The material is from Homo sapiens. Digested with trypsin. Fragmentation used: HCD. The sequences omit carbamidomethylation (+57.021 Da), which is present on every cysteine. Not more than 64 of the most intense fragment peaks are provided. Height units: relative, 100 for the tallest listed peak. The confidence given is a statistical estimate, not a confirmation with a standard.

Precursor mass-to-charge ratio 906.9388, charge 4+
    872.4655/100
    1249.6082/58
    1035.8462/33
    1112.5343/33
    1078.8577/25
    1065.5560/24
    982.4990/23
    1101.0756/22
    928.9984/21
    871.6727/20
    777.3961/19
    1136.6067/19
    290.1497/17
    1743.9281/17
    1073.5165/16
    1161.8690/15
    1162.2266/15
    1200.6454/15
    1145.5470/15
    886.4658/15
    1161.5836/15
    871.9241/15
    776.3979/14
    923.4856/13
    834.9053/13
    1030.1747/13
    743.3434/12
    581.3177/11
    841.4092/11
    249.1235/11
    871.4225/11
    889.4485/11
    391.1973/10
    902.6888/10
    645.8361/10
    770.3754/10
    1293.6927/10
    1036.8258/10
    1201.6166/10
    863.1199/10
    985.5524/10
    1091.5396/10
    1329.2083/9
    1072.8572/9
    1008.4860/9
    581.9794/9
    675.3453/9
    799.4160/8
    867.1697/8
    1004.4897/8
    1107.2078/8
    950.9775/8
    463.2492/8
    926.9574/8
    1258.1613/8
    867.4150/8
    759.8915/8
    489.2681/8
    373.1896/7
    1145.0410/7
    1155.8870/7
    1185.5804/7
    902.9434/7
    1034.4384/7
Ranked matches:
#1 AAFTECCQAADKAACLLPKLDELRDEGKASSAK [99%]
Formula: C151H250N44O53S3 | Calculated monoisotopic mass: 3623.7382 Da | Mass error: -3.3 ppm | Matched intensity: 60% | Cleavages seen: 20 of 32 | Taxon: Homo sapiens | Observed mass: 3623.726 Da
Ions assigned:
463.2492  y5
777.3961  y8
581.3177  y11(2+)
645.8361  y12(2+)
759.8915  y14(2+)
1743.9281  y16
872.4655  y16(2+)
581.9794  y16(3+)
928.9984  y17(2+)
985.5524  y18(2+)
1065.5560  y19(2+)
1101.0756  y20(2+)
1136.6067  y21(2+)
1200.6454  y22(2+)
1258.1613  y23(2+)
1293.6927  y24(2+)
1329.2083  y25(2+)
886.4658  y25(3+)
982.4990  y27(3+)
1035.8462  y28(3+)
1078.8577  y29(3+)
1112.5343  y30(3+)
1161.5836  y31(3+)
871.4225  y31(4+)
290.1497  b3
391.1973  b4
373.1896  b4-18
902.6888  precursor-17(4+)
249.1235  internal FT
871.6727  y31(4+) isotope
871.9241  y31(4+) 2nd isotope
902.9434  precursor-17(4+) isotope